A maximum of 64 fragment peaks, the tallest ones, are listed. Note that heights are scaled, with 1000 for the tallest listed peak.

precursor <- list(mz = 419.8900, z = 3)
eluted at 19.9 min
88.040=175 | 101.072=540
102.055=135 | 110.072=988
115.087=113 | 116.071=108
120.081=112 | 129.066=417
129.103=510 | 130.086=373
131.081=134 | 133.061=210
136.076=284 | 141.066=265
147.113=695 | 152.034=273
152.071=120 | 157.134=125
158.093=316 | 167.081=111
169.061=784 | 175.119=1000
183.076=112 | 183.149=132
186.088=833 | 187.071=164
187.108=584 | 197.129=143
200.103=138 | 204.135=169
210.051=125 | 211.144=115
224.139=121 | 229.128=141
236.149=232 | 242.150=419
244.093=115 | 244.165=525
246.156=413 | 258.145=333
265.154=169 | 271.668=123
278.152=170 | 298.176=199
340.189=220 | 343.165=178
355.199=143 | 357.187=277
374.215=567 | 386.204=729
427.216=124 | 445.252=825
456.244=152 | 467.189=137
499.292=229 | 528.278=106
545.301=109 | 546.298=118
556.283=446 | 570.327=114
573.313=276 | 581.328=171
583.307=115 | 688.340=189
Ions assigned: 175.119 y1 +R, 246.156 y2 +A, 374.215 y3 +Q, 445.252 y4 +A, 573.313 y5 +Q, 688.340 y6 +D, 258.145 b2 +AK(+58.01), 386.204 b3 +Q, 499.292 b4 +L, 570.327 b5 +A, 158.093 y1-NH3, 229.128 y2-NH3, 357.187 y3-NH3, 556.283 y5-NH3, 88.040 imm(D), 101.072 imm(Q)
Likeliest peptide: AK(+58.01)QLADQAQAR 75% / other 25%

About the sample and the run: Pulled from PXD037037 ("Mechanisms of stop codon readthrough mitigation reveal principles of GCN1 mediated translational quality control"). The study covers Caenorhabditis elegans and Homo sapiens. The protein sample was treated with trypsin for digestion. The mass spectrometer used was Q Exactive HF, with HCD as the fragmentation method.